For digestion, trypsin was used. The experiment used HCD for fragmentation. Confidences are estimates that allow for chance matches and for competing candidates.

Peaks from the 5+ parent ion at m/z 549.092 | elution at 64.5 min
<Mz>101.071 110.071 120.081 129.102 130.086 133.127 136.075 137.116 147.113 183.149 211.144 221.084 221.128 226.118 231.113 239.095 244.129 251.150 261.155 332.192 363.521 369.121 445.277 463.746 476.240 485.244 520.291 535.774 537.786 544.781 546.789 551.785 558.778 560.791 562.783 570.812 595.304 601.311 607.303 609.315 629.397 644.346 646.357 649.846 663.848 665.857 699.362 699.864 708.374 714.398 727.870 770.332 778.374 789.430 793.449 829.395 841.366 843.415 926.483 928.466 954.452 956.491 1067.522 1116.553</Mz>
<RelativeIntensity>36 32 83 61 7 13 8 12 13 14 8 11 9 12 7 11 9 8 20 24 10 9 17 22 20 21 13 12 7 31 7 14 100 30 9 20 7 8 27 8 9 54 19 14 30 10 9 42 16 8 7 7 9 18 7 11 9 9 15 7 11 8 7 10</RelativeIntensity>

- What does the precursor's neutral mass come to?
  2740.424 Da, obtained as 5 × (m/z − 1.00728).

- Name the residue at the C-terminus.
  K (lysine).

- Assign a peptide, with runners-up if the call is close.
  LKEVQM[Oxidation]HSFPLQFTLHC[Carbamidomethyl]ALLANK (prob. 99%)

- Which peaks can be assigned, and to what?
  558.778  b9++
120.081  Imm-F
129.102  y1-H2O
644.346  y11++
699.864  y12-NH3++
101.071  Imm-Q
110.071  Imm-H
663.848  b11++
607.303  b10++
332.192  y3
463.746  y8++
485.244  b8++
476.240  b8-H2O++
261.155  y2
570.812  y10++
789.430  y7
445.277  y4
708.374  y12++
926.483  y8
183.149  int. PL-CO
520.291  y9++
147.113  y1
1116.553  b9
629.397  y6
843.415  b14-NH3++
244.129  y2-NH3
211.144  int. PL
251.150  int. LH
727.870  b12++
130.086  y1-NH3

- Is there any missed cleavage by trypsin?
  1 found, after K2.

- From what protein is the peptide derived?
  Leucine-rich PPR motif-containing protein, mitochondrial (LRPPRC, P42704), residues 397 to 419.